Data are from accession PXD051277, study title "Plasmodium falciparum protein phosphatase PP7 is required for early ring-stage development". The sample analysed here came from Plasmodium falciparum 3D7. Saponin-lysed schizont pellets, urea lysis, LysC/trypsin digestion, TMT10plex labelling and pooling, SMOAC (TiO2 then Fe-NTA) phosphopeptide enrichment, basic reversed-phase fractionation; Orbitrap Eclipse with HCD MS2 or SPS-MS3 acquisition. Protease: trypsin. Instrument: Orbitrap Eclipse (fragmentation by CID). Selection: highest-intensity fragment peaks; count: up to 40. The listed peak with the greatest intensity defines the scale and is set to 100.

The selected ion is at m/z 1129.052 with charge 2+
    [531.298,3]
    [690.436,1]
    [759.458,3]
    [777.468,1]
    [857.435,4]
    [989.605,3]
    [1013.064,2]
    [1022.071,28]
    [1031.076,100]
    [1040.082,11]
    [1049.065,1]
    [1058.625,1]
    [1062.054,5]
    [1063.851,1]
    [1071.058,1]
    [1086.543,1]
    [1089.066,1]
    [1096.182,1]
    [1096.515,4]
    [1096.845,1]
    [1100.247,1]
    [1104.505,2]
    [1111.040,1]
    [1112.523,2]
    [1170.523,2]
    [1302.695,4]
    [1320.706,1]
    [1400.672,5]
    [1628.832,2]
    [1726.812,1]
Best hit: (tmt)-VSDTK(tmt)S(ph)EDS(ph)NISK(tmt) 0.85 / (tmt)-VSDTK(tmt)S(ph)EDSNIS(ph)K(tmt) 0.05
Localization is not certain.
Modifications: a TMT 6/10/11-plex tag on the N-terminus, a TMT 6/10/11-plex tag on K5, phosphorylation on S6, phosphorylation on S9 and a TMT 6/10/11-plex tag on K13
Calculated mass: 2256.0896 Da
Intensity explained: 15%
From protein: Uncharacterized protein (PF3D7_1227700, Q8I5E1)
Residues: 2-14
Protein's organism: Plasmodium falciparum
Neutral mass: 2256.089 Da
Order not fixed by the main ion series: V1-D3, T4-K5, S6-D8, N10-K13
Matched peaks for the leading candidate:
531.298 b3
690.436 y4
759.458 y5-98
857.435 y5
989.605 b5
1058.625 b6-98
1170.523 y8-98
1302.695 b8-98
1400.672 b8
1628.832 y10-98
1726.812 y10